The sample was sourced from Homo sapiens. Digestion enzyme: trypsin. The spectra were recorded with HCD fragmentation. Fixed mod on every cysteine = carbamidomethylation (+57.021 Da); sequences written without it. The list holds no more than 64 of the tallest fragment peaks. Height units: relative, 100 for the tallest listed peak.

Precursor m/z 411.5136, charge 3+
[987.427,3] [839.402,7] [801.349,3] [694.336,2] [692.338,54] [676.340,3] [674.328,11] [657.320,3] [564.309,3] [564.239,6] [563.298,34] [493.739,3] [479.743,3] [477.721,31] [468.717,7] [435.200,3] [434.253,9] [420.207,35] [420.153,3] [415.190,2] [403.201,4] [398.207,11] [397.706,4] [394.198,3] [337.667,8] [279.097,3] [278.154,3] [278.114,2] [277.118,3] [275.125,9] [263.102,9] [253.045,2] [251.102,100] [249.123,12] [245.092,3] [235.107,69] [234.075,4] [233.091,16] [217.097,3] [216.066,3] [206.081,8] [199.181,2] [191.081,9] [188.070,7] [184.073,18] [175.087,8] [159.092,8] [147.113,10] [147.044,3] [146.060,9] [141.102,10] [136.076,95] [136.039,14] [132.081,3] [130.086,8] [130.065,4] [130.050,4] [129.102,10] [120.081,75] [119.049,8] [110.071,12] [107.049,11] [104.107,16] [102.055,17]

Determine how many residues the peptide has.
9 residues in total.

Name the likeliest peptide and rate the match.
DYDFEERMK
Assignment confidence: secure

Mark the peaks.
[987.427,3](?) [839.402,7](y6) [801.349,3](?) [694.336,2](?) [692.338,54](y5) [676.340,3](?) [674.328,11](y5-18) [657.320,3](?) [564.309,3](?) [564.239,6](?) [563.298,34](y4) [493.739,3](?) [479.743,3](?) [477.721,31](y7^2) [468.717,7](y7-18^2) [435.200,3](?) [434.253,9](y3) [420.207,35](y6^2) [420.153,3](?) [415.190,2](internal EER) [403.201,4](?) [398.207,11](?) [397.706,4](?) [394.198,3](?) [337.667,8](y5-18^2) [279.097,3](b2) [278.154,3](y2) [278.114,2](?) [277.118,3](internal FE) [275.125,9](?) [263.102,9](internal DF) [253.045,2](?) [251.102,100](a2) [249.123,12](internal FE-28) [245.092,3](?) [235.107,69](internal DF-28) [234.075,4](?) [233.091,16](?) [217.097,3](?) [216.066,3](?) [206.081,8](?) [199.181,2](?) [191.081,9](?) [188.070,7](?) [184.073,18](?) [175.087,8](?) [159.092,8](?) [147.113,10](y1) [147.044,3](?) [146.060,9](?) [141.102,10](?) [136.076,95](Imm-Y) [136.039,14](?) [132.081,3](?) [130.086,8](y1-17) [130.065,4](?) [130.050,4](?) [129.102,10](y1-18) [120.081,75](Imm-F) [119.049,8](?) [110.071,12](?) [107.049,11](?) [104.107,16](?) [102.055,17](Imm-E)